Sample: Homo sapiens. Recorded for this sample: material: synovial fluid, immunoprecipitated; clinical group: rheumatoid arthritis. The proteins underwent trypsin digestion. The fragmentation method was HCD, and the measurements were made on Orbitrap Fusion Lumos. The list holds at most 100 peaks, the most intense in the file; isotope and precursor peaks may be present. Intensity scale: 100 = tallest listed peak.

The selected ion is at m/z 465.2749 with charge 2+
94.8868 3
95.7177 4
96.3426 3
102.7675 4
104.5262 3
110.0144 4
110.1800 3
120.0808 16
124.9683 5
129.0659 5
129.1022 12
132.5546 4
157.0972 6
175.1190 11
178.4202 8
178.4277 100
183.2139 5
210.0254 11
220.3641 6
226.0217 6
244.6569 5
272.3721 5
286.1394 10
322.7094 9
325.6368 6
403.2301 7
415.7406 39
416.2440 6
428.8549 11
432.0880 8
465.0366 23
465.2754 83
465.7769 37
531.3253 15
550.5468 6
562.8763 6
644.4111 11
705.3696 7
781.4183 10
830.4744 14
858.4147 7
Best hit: VGELKLDR, probability 99%
Theoretical neutral mass: 928.5342 Da
Mass error: +1.1 ppm
Bonds covered: 6 of 7
Stretches of unproven order: L6-D7
Explained peaks:
- a(2), 129.1022
- b(2), 157.0972
- y(1), 175.1190
- b(3), 286.1394
- y(5)^2, 322.7094
- y(3), 403.2301
- y(7)^2, 415.7406
- y(7)^2 iso1, 416.2440
- p^2, 465.2754
- p^2 iso1, 465.7769
- y(4), 531.3253
- y(5), 644.4111
- y(7), 830.4744